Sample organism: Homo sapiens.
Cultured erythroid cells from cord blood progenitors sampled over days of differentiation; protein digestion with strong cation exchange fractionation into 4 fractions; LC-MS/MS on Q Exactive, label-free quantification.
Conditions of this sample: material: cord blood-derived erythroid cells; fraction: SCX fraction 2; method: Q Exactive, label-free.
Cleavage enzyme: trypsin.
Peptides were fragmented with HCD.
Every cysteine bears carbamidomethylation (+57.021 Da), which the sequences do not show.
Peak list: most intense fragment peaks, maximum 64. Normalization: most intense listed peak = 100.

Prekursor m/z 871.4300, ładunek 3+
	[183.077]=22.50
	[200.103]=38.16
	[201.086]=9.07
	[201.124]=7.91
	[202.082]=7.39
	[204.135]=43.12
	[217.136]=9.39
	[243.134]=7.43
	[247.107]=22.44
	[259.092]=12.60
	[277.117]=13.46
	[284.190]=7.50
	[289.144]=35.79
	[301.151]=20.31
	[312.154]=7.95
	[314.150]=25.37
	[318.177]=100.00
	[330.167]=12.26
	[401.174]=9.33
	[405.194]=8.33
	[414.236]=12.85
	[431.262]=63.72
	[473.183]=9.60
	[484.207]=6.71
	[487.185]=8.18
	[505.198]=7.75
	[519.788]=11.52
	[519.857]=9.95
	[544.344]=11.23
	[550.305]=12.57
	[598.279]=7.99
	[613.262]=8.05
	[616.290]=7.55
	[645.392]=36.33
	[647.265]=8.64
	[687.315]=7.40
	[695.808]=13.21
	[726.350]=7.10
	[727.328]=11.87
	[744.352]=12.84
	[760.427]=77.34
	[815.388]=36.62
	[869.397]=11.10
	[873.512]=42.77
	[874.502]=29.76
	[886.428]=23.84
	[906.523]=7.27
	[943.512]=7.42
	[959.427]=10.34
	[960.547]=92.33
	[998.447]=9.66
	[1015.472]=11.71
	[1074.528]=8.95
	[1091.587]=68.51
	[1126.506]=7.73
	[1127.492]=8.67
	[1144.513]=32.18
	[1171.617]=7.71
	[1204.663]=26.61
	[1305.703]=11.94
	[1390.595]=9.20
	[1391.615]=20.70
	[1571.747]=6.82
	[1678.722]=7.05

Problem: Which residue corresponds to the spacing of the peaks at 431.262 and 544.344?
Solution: A residue mass of 113.084, that of leucine or isoleucine (L/I), matches the observed gap of 113.082.

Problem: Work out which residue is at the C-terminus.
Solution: Lysine (K).

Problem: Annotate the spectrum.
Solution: 204.135 [y2 +GK] | 318.177 [y3 +N] | 431.262 [y4 +I] | 544.344 [y5 +I] | 645.392 [y6 +T] | 760.427 [y7 +D] | 873.512 [y8 +I] | 960.547 [y9 +S] | 1091.587 [y10 +M] | 1204.663 [y11 +L] | 1305.703 [y12 +T] | 200.103 [b2 +AQ] | 314.150 [b3 +N] | 401.174 [b4 +S] | 744.352 [b7 +TEL] | 815.388 [b8 +A] | 886.428 [b9 +A] | 1015.472 [b10 +E] | 1144.513 [b11 +E] | 301.151 [y3-NH3] | 414.236 [y4-NH3] | 943.512 [y9-NH3] | 183.077 [b2-NH3] | 484.207 [b5-H2O] | 613.262 [b6-H2O] | 726.350 [b7-H2O] | 727.328 [b7-NH3] | 869.397 [b9-NH3] | 998.447 [b10-NH3] | 1126.506 [b11-H2O] | 1127.492 [b11-NH3] | 1390.595 [b13-H2O] | 1391.615 [b13-NH3] | 201.086 [int(AE)] | 201.124 [int(SI)] | 202.082 [int(NS)] | 243.134 [int(EL)] | 259.092 [int(EE)] | 312.154 [int(IDT-H2O)] | 330.167 [int(IDT)]

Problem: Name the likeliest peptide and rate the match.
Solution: AQNSTELAAEEYTLMSIDTIINGK
Probability: 99%

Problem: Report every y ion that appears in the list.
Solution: y2, y3, y4, y5, y6, y7, y8, y9, y10, y11 and y12.

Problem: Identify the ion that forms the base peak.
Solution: The annotation at m/z 318.177 is y3, which stands for the last 3 residues (NGK), charge 1+.

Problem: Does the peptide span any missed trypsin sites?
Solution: Count: 0.